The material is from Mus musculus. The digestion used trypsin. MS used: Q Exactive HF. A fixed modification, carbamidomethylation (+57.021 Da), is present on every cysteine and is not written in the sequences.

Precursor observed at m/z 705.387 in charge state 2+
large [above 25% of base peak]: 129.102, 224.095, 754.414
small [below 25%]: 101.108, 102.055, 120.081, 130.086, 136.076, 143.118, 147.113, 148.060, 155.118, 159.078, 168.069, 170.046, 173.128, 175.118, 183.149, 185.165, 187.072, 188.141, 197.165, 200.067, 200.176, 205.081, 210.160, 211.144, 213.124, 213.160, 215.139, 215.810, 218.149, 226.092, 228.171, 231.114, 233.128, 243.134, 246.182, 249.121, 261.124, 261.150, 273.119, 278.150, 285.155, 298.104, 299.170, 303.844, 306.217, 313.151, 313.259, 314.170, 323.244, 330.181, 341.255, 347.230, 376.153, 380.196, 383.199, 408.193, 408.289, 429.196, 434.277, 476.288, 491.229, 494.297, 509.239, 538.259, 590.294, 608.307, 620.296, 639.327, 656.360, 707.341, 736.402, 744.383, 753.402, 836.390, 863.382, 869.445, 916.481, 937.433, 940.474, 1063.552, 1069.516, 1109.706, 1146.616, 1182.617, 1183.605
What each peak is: 101.108 a1; 102.055 imm(E); 120.081 imm(F); 129.102 y1-H2O; 130.086 y1-NH3; 136.076 imm(Y); 147.113 y1; 200.176 a2; 210.160 b2-H2O; 211.144 b2-NH3; 228.171 b2; 246.182 y2; 313.259 a3; 314.170 int LEA; 323.244 b3-H2O; 341.255 b3; 347.230 y3; 376.153 int DPY; 408.193 int PYF; 429.196 int LEAD; 476.288 y4-H2O; 494.297 y4; 509.239 int PYFT; 608.307 int PYFTV; 639.327 b6-NH3; 656.360 b6; 736.402 b7-NH3; 753.402 b7; 754.414 y6; 869.445 y7; 916.481 b8; 940.474 y8; 1063.552 b9; 1069.516 y9; 1182.617 y10
Top hit: KVLEADPYFTVK
Confidence: firm, 99%
Elemental formula: C67H104N14O19
Monoisotopic mass: 1408.7602 Da
Share of listed intensity explained: 57%
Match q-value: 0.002
Protein match: Titin (Ttn, A2ASS6)
Location: 13446-13457
Taxon: Mus musculus
Observed mass: 1408.759 Da
Termini: one end was not made by the enzyme